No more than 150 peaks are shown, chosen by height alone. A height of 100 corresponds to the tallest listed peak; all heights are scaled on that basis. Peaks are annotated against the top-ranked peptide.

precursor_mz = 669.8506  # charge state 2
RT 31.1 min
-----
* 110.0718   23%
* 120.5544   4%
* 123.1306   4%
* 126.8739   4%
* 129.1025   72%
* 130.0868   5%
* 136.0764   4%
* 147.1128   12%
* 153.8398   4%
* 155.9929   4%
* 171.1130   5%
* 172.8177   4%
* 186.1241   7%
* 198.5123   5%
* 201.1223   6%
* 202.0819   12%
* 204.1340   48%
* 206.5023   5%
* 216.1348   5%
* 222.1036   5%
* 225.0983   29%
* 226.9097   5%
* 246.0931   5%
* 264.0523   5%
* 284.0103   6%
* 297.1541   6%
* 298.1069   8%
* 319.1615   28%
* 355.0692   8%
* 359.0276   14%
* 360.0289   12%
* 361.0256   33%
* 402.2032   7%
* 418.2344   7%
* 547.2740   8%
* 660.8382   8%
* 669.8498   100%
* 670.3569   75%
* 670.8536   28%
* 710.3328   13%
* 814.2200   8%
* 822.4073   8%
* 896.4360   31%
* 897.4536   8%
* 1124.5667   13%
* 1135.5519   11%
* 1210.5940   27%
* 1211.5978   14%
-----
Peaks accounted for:
y(1): 147.1128
y(2): 204.1340
y(3): 319.1615
y(4): 418.2344
y(5): 547.2740
y(6): 710.3328
y(8): 896.4360
y(11): 1210.5940
b(2): 216.1348
b(10): 1135.5519
y(1)-H2O: 129.1025
y(1)-NH3: 130.0868
y(2)-H2O: 186.1241
precursor-H2O++: 660.8382
precursor++: 669.8498
immonium Y: 136.0764
precursor++ isotope: 670.3569
precursor++ 2nd isotope: 670.8536
y(11) isotope: 1211.5978
Suggested sequence: KSNISVYEVDGK (firm)
PTMs: none; Formula: C58H95N15O21; Explained intensity: 66%; Bonds covered: 9 of 11; Taxon: Homo sapiens; Precursor neutral mass: 1337.687 Da

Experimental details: Sample: Homo sapiens. Proteolysis: trypsin. The technique used to fragment the peptides was HCD.